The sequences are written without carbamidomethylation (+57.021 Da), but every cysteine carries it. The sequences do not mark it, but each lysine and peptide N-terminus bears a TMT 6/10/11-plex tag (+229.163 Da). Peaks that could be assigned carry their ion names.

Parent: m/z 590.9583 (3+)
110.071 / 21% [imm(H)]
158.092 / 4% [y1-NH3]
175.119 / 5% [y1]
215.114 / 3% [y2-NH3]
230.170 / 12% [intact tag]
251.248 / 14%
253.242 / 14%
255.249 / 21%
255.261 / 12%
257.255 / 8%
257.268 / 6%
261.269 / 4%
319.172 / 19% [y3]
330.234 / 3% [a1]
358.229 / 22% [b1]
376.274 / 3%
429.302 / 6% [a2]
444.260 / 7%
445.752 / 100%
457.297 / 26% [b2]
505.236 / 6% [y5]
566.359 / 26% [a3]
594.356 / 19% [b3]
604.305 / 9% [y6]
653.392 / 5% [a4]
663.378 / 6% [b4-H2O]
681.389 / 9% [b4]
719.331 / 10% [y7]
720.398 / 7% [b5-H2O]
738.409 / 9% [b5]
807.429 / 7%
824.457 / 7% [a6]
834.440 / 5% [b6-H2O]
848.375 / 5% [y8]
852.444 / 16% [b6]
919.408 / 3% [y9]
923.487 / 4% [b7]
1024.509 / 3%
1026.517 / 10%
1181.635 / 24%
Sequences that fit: {"QVHSGNAEDVADSGR": 0.99}
Modifications: only the fixed ones
Calculated mass: 1769.8495 Da
Precursor mass error: +2.0 ppm
Backbone bonds with an ion: 12 of 14
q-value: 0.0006
From protein: Latexin (A0A3Q2DPP1)
Organism: Cyprinodon variegatus
Neutral mass: 1769.853 Da
Order not fixed by the main ion series: A11-D12, S13-G14

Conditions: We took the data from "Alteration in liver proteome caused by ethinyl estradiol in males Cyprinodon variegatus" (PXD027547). Species sampled: Cyprinodon variegatus. The peptides result from digestion with trypsin. For these measurements the instrument was LTQ Orbitrap Elite.